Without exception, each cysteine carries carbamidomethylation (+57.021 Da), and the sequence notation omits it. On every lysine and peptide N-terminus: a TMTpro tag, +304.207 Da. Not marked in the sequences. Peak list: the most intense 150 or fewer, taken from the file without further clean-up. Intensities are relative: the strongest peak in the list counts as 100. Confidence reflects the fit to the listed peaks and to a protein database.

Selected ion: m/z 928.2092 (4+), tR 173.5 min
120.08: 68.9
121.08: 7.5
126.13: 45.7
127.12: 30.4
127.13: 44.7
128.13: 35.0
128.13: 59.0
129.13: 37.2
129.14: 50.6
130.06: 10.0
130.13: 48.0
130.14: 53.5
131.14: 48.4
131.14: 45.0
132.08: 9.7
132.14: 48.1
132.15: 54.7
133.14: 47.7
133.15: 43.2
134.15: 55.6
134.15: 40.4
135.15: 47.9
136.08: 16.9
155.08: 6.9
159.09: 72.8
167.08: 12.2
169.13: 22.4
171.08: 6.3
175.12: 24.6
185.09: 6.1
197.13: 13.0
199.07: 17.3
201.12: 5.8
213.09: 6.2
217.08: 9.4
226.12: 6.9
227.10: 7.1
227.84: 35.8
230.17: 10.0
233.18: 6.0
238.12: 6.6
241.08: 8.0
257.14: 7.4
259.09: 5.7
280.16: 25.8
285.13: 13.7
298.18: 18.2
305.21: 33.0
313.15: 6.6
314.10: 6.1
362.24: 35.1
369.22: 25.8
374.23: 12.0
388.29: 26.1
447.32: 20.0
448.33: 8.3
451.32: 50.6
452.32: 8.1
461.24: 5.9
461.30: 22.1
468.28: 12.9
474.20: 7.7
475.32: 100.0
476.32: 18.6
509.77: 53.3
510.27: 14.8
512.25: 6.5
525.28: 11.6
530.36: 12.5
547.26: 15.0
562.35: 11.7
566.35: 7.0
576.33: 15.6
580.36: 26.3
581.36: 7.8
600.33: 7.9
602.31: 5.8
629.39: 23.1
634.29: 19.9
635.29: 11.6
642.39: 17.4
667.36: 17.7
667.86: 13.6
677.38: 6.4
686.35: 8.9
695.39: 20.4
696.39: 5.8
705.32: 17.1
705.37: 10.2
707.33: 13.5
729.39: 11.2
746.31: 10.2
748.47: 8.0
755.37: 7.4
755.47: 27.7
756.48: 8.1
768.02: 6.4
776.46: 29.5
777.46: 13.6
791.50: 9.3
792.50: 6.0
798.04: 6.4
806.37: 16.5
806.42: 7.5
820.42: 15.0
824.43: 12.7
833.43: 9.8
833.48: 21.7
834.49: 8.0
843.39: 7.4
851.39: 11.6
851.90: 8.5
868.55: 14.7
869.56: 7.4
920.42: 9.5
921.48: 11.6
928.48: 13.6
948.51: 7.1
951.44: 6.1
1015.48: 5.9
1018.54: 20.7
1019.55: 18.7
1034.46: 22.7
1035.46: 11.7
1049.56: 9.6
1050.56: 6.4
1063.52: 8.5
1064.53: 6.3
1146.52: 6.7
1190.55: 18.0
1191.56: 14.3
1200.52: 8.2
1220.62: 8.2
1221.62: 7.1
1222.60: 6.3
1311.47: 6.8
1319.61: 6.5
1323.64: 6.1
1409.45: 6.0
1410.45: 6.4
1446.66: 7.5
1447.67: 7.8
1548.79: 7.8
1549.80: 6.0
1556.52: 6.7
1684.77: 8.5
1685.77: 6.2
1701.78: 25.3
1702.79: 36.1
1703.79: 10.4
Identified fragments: 120.08 [imm. F]; 121.08 [imm. F isotope]; 126.13 [tag reporter]; 127.12 [tag reporter]; 127.13 [tag reporter]; 128.13 [tag reporter]; 128.13 [tag reporter]; 129.13 [tag reporter]; 129.14 [tag reporter]; 130.13 [tag reporter]; 130.14 [tag reporter]; 131.14 [tag reporter]; 131.14 [tag reporter]; 132.14 [tag reporter]; 132.15 [tag reporter]; 133.14 [tag reporter]; 133.15 [tag reporter]; 134.15 [tag reporter]; 134.15 [tag reporter]; 135.15 [tag reporter]; 136.08 [imm. Y]; 175.12 [y1]; 226.12 [internal-GAP]; 280.16 [internal-PVT-18]; 298.18 [internal-PVT]; 305.21 [whole tag]; 313.15 [internal-SGAP]; 362.24 [b1]; 447.32 [a2]; 448.33 [a2 isotope]; 474.20 [internal-PGFGN(deam)]; 475.32 [b2]; 476.32 [b2 isotope]; 512.25 [internal-PSAGAQ]; 547.26 [y5]; 629.39 [b4]; 634.29 [y6]; 635.29 [y6 isotope]; 705.32 [y7]; 748.47 [a5]; 776.46 [b5]; 777.46 [b5 isotope]; 806.37 [y8]; 833.48 [b6]; 834.49 [b6 isotope]; 851.39 [y18^2]; 851.90 [y18^2 isotope]; 920.42 [y9]; 948.51 [b7]; 1034.46 [y10]; 1035.46 [y10 isotope]; 1049.56 [b8]; 1050.56 [b8 isotope]; 1190.55 [y12]; 1191.56 [y12 isotope]; 1220.62 [b10]; 1221.62 [b10 isotope]; 1446.66 [y15]; 1447.67 [y15 isotope]; 1548.79 [b14]; 1549.80 [b14 isotope]; 1684.77 [y18-17]; 1685.77 [y18-17 isotope]; 1701.78 [y18]; 1702.79 [y18 isotope]; 1703.79 [y18 2nd isotope]
First choice: GIPGFGN(deam)TGNISGAPVTYPSAGAQGVNNTASGNNSR
Assignment confidence: 0.98
Modified residues: deamidation on N7
Monoisotopic mass: 3708.8053 Da
Error: +0.6 ppm
Intensity explained: 61%
Bonds covered: 19 of 35
Taxon: Homo sapiens
Neutral mass: 3708.808 Da
Residues whose order the peaks leave open: P3-G4, G9-N10, I11-A14, P15-Y18, P19-A21, G22-Q24, G25-V26, G32-S35

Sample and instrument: The biological source of the sample is Homo sapiens. Digestion protease: trypsin. Fragmentation method: HCD.